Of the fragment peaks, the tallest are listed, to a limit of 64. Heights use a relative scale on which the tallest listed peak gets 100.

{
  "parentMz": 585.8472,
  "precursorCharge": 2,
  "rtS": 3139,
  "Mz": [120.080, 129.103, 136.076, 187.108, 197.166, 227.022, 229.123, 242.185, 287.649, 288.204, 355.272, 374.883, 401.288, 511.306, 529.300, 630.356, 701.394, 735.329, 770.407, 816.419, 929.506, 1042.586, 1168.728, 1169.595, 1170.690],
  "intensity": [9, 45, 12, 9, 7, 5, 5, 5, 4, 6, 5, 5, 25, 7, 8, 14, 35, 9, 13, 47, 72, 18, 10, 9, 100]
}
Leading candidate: KLLDAGGDLRL
Match confidence: 0.99
PTMs: none; Formula: C51H91N15O16; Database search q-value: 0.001
Identified fragments: 1170.69 (parent+), 929.51 (y9+), 816.42 (y8+), 701.39 (y7+), 401.29 (y3+), 1042.59 (y10+), 630.36 (y6+), 770.41 (b8+), 288.20 (y2+), 242.19 (b2+), 355.27 (b3+)

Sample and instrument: Sampled organism(s): Homo sapiens. Conditions of this sample: strain: SU-DIPG43; material: cultured cells; health: diffuse intrinsic pontine glioma; medium: tumor stem medium; extract: HLA-A2 peptide pull-down (BB7.2); method: Q Exactive Plus, nanoLC-MS/MS DDA. No protease was used to prepare these peptides.